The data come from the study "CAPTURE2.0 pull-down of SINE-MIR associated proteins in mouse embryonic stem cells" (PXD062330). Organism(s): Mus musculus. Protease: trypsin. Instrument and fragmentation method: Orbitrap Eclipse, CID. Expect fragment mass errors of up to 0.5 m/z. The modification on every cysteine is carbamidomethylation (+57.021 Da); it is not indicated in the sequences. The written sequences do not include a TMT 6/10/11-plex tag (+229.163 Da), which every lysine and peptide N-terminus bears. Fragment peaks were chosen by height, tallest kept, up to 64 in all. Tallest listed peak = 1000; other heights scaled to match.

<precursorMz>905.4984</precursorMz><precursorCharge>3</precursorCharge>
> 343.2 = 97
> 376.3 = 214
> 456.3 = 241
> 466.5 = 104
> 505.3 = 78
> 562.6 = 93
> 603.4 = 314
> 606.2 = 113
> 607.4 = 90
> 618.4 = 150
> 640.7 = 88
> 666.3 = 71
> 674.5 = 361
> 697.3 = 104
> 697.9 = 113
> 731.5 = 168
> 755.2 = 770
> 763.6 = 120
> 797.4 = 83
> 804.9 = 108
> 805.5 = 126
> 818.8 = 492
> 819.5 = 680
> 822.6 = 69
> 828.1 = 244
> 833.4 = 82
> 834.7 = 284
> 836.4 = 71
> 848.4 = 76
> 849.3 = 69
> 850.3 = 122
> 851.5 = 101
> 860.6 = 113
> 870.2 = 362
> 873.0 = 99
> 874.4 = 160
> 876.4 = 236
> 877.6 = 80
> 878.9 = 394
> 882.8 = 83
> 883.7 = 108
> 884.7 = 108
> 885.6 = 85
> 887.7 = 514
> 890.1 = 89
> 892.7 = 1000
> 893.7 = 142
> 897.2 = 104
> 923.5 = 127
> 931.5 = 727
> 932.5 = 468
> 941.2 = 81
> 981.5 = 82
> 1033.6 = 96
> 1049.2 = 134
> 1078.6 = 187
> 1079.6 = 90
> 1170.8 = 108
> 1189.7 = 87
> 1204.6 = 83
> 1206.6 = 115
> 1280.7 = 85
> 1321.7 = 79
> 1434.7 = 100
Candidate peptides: {"KSINYSELDQFPSELEK": "99%"}
Mods: only the fixed ones
Formula: C114[13C]12H199N24[15N]3O38
Calculated mass: 2713.4783 Da
Mass error: -1.8 ppm
Intensity explained: 45%
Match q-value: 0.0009
Observed mass: 2713.473 Da
Stretches of unproven order: K1-S2, I3-E7, S13-E14
Interpreted peaks: {"892.7": "b11(2+)", "755.2": "b9(2+)", "931.5": "y6", "818.8": "b10(2+)", "932.5": "y6+i", "674.5": "b2", "376.3": "y1", "1078.6": "y7", "618.4": "y3", "1049.2": "b14(2+)", "1206.6": "y8", "697.9": "b8(2+)", "883.7": "b11-H2O(2+) or b4-H2O", "466.5": "y6(2+)", "1434.7": "y10", "1079.6": "y7+i", "1189.7": "y8-NH3", "1280.7": "b7", "941.2": "b12(2+)", "1321.7": "y9", "505.3": "y2"}